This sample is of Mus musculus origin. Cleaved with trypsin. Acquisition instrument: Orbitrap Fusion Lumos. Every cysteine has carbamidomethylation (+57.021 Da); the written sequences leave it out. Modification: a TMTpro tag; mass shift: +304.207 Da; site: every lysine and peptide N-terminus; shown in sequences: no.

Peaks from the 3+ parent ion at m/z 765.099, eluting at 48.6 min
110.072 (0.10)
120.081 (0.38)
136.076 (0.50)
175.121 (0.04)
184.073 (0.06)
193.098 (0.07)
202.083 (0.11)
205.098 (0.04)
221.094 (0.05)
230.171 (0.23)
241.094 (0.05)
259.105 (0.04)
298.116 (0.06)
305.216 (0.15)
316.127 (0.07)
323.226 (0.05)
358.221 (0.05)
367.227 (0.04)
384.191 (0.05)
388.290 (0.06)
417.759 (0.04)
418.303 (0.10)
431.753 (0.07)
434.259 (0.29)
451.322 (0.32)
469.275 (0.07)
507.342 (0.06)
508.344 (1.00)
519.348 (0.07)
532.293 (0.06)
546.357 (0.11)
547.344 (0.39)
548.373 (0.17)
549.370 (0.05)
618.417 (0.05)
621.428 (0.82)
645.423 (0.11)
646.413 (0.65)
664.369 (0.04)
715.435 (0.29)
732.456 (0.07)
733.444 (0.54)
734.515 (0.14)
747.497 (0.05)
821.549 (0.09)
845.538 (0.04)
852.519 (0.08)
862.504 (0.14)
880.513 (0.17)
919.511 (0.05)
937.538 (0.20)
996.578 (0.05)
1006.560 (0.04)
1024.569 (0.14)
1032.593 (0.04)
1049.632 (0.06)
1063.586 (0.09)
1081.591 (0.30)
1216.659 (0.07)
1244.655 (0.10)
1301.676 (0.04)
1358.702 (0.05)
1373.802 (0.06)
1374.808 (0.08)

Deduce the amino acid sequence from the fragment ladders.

With m/z 765.099 and charge 3+, the precursor has a neutral mass of 2292.275 Da.

y ladder, read from the C-terminal end, beginning with water plus a proton (19.018):
y1 451.322: +432.304 = K(+304.21)
y2 508.344: +57.022 = G
y3 621.428: +113.084 = L/I
y4 734.515: +113.087 = L/I
y5 821.549: +87.034 = S
y? 1049.632: +228.083 = tentatively M + P, or N + N, order unknown
Last y -> MH+ (whole peptide): 1243.65 = a gap, not read here

Start at 1.007 (a proton) and follow the b series from the N-terminus:
b1 434.259: +433.252 = E with the terminal +304.21
b2 547.344: +113.085 = L/I
b3 646.413: +99.069 = V
b4 733.444: +87.031 = S
b5 880.513: +147.069 = F
b6 937.538: +57.025 = G
b7 1024.569: +87.031 = S
b8 1081.591: +57.022 = G
b9 1244.655: +163.064 = Y
b10 1301.676: +57.021 = G
b11 1358.702: +57.026 = G

Between the cleavages of b 1358.702 and y 821.549, by the precursor mass: 114.04 = N

The peptide in the match is EIVSFGSGYGGNSLLGK, at 2292.261 Da by calculation. These steps cannot tell L from I.

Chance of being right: 99%
Explained peaks: 451.322 y1; 508.344 y2; 621.428 y3; 734.515 y4; 821.549 y5; 1049.632 y8; 434.259 b1; 547.344 b2; 646.413 b3; 733.444 b4; 880.513 b5; 937.538 b6; 1024.569 b7; 1081.591 b8; 1244.655 b9; 1301.676 b10; 1358.702 b11; 715.435 b4-H2O; 862.504 b5-H2O; 1006.560 b7-H2O; 1063.586 b8-H2O; 519.348 a2; 618.417 a3; 852.519 a5; 996.578 a7; 1216.659 a9; 184.073 int(NS-H2O); 193.098 int(GY-CO); 202.083 int(NS); 205.098 int(FG); 221.094 int(GY); 241.094 int(GNS-H2O); 259.105 int(GNS); 316.127 int(GGNS); 120.081 imm(F); 136.076 imm(Y); 305.216 whole tag